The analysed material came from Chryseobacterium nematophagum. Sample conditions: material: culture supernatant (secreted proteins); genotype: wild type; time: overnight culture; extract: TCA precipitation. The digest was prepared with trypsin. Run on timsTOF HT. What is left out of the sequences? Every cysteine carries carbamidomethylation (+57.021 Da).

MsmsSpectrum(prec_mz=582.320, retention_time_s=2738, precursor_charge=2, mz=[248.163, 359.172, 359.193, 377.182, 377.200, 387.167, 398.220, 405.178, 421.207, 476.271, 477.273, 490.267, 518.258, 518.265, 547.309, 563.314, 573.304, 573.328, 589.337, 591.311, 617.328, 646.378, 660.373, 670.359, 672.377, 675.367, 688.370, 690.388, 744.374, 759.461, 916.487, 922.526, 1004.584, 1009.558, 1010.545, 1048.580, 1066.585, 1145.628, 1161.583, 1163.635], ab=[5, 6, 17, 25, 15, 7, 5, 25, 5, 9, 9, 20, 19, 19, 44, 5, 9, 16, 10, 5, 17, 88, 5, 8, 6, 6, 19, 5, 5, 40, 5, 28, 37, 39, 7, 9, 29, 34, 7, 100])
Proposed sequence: PGSYIVAVETK (99%)
Modifications: none | Monoisotopic mass: 1162.6234 Da | Intensity explained: 77% | Bonds covered: 9 of 10 | From protein: T9SS C-terminal target domain-containing protein (D1632_17685, A0A3M7L5X6) | Location: 257-267 | Organism: Chryseobacterium nematophagum | Measured neutral mass: 1162.625 Da | Cleavage: one end was not made by the enzyme
Peak identities:
1163.64: p
646.38: y(6)
547.31: y(5)
759.46: y(7)
1009.56: y(9)
1066.59: y(10)
922.53: y(8)
377.18: a(4)
405.18: b(4)
490.27: a(5)
688.37: b(7)
518.26: b(5)
359.19: y(3)-H2O
617.33: b(6)
377.20: y(3)
589.34: a(6)
573.30: p-H2O^2
476.27: y(4)
1048.58: y(10)-H2O
670.36: b(7)-H2O
387.17: b(4)-H2O
248.16: y(2)
421.21: GSYI internal
916.49: b(9)
660.37: a(7)